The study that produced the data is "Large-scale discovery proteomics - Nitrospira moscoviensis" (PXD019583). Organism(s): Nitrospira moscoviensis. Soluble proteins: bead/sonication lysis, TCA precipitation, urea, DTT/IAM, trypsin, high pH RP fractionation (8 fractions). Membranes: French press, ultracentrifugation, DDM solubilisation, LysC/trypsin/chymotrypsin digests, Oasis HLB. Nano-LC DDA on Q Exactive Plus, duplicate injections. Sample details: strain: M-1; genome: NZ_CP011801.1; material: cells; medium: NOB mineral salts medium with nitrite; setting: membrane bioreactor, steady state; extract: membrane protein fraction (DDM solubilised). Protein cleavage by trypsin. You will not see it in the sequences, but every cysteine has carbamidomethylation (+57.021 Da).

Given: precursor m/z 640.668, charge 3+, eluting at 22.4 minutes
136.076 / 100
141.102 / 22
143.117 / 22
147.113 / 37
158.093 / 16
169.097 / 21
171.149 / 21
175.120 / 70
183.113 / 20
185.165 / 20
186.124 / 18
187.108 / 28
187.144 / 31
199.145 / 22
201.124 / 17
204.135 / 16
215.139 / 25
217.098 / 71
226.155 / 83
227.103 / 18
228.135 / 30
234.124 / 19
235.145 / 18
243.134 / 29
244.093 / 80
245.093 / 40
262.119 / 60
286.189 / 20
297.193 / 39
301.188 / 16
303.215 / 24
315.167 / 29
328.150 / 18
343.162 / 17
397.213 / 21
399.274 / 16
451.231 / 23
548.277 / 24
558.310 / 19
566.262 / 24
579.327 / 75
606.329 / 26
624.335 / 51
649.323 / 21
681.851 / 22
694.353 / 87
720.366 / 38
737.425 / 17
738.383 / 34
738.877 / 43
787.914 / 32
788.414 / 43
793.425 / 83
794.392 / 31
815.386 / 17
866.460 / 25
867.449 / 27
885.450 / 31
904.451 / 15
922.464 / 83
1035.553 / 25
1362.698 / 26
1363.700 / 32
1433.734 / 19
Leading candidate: FNPKAPETIEVDFERK
P(correct): 99%
Alternative assignments: -
Formula: C87H134N22O27
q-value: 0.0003
Protein match: Plastocyanin-like domain-containing protein (NITMOv2_3660, A0A0K2GHG0)
Neutral mass: 1918.982 Da
Residues the ladder does not order: F1-N2, P3-K4, P6-T8, F13-E14
Explained peaks:
136.076 / 100 [n/a]
141.102 / 22 [n/a]
143.117 / 22 [n/a]
147.113 / 37 [y1]
158.093 / 16 [n/a]
169.097 / 21 [n/a]
171.149 / 21 [n/a]
175.120 / 70 [n/a]
183.113 / 20 [n/a]
185.165 / 20 [n/a]
186.124 / 18 [n/a]
187.108 / 28 [n/a]
187.144 / 31 [n/a]
199.145 / 22 [n/a]
201.124 / 17 [n/a]
204.135 / 16 [n/a]
215.139 / 25 [n/a]
217.098 / 71 [n/a]
226.155 / 83 [n/a]
227.103 / 18 [n/a]
228.135 / 30 [n/a]
234.124 / 19 [a2]
235.145 / 18 [n/a]
243.134 / 29 [n/a]
244.093 / 80 [n/a]
245.093 / 40 [b2-17]
262.119 / 60 [b2]
286.189 / 20 [y2-17]
297.193 / 39 [int PKA]
301.188 / 16 [n/a]
303.215 / 24 [y2]
315.167 / 29 [n/a]
328.150 / 18 [int PET]
343.162 / 17 [n/a]
397.213 / 21 [y6(2+)]
399.274 / 16 [n/a]
451.231 / 23 [n/a]
548.277 / 24 [n/a]
558.310 / 19 [b5]
566.262 / 24 [n/a]
579.327 / 75 [y4]
606.329 / 26 [n/a]
624.335 / 51 [int PKAPET]
649.323 / 21 [n/a]
681.851 / 22 [y11(2+)]
694.353 / 87 [y5]
720.366 / 38 [n/a]
737.425 / 17 [n/a]
738.383 / 34 [n/a]
738.877 / 43 [n/a]
787.914 / 32 [n/a]
788.414 / 43 [n/a]
793.425 / 83 [y6]
794.392 / 31 [n/a]
815.386 / 17 [n/a]
866.460 / 25 [n/a]
867.449 / 27 [n/a]
885.450 / 31 [b8]
904.451 / 15 [y7-18]
922.464 / 83 [y7]
1035.553 / 25 [y8]
1362.698 / 26 [y11]
1363.700 / 32 [y11 isotope]
1433.734 / 19 [y12]